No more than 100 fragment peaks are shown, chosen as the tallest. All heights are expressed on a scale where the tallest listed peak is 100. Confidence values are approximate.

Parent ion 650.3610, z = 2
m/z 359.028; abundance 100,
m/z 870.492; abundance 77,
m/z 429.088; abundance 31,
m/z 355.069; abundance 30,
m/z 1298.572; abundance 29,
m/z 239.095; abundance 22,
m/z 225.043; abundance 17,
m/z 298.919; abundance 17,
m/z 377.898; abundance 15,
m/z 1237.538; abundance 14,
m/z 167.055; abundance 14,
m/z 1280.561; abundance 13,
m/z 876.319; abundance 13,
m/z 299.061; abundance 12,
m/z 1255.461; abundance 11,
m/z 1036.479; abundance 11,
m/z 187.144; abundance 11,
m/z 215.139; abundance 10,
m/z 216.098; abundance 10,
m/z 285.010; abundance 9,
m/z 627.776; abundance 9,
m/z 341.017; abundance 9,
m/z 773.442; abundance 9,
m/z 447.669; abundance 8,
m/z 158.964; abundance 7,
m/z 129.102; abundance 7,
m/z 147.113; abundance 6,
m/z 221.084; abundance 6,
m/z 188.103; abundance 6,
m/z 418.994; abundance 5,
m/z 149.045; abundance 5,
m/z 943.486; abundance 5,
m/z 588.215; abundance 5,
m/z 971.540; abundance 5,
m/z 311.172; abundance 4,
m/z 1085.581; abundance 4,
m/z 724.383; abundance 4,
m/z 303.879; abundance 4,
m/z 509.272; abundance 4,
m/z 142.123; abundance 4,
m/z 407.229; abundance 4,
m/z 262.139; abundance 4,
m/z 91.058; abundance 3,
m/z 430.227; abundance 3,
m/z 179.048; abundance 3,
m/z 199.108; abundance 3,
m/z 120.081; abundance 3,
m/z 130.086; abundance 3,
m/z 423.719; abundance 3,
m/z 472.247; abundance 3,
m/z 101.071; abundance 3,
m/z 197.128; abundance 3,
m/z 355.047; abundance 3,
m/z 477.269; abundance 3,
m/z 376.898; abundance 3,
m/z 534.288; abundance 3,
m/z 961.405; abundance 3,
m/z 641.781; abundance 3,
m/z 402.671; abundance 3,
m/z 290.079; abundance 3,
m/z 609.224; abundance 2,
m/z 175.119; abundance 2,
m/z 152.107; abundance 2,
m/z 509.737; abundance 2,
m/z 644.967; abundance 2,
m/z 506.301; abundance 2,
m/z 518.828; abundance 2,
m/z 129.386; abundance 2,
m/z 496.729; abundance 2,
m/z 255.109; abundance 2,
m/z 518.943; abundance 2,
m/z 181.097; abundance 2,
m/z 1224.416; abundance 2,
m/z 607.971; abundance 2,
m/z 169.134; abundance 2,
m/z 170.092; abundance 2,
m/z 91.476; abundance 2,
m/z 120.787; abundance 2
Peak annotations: 147.11 (y1), 262.14 (y2), 773.44 (y7), 870.49 (y8), 971.54 (y9), 1085.58 (y10), 215.14 (b2), 430.23 (b4), 129.10 (y1-H2O), 130.09 (y1-NH3), 477.27 (y9-H2O(2+)), 534.29 (y10-H2O(2+)), 197.13 (b2-H2O), 311.17 (b3-H2O), 509.27 (b5-H2O), 187.14 (a2)
Match: LTNTPPTLTVDK 0.99
PTMs: none | Formula: C57H98N14O20 | Mass error: -0.6 ppm | Matched intensity: 23% | Bonds covered: 6 of 11 | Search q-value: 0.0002 | Taxon: Candidatus Nitrosocaldus | Order taken from the database: L1-T2, P6-V10

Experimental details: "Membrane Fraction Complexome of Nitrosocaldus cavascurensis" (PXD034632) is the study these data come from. Sample species: Candidatus Nitrosocaldus cavascurensis. Sample conditions: material: cell membrane fraction; medium: freshwater medium with 1 mM ammonium chloride and 1 mM pyruvate; setting: bioreactor batch culture at 68 °C, pH 7.0; extract: n-dodecyl-beta-D-maltoside solubilized membrane proteins, blue-native PAGE gel bands. Proteolysis was carried out with trypsin. Run on Q Exactive HF. Processing: isotope clusters collapsed and converted to charge 1; other peaks left as measured.